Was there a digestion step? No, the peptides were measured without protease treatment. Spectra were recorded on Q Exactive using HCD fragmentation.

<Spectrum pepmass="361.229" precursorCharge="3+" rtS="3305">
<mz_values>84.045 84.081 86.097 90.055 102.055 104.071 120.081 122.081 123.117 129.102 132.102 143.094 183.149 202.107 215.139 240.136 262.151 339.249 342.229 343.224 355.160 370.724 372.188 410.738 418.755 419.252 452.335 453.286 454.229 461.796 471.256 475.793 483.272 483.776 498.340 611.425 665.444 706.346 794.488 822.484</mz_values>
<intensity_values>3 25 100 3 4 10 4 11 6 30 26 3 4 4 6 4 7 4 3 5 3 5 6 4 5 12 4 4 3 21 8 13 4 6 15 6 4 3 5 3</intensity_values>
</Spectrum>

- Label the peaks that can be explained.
  132.102 y1 +L, 498.340 y4 +RPI, 611.425 y5 +I, 372.188 b3 +KEN, 471.256 b4 +V, 370.724 b6++ +IR, 419.252 b7++ +P, 475.793 b8++ +I, 240.136 b2-H2O, 355.160 b3-NH3, 454.229 b4-NH3, 410.738 b7-NH3++, 84.045 imm. E-H2O, 84.081 imm. K-NH3, 86.097 imm. L/I, 102.055 imm. E

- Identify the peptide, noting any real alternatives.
  KENVIRPIL
Confidence: 99%

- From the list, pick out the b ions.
  b3, b4, b6, b7 and b8.

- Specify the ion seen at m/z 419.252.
  m/z 419.252, ion b7++, the first 7 residues (KENVIRP), charge 2+.

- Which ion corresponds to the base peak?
  m/z 86.097 is due to imm. L/I, that is, the immonium ion of leucine or isoleucine.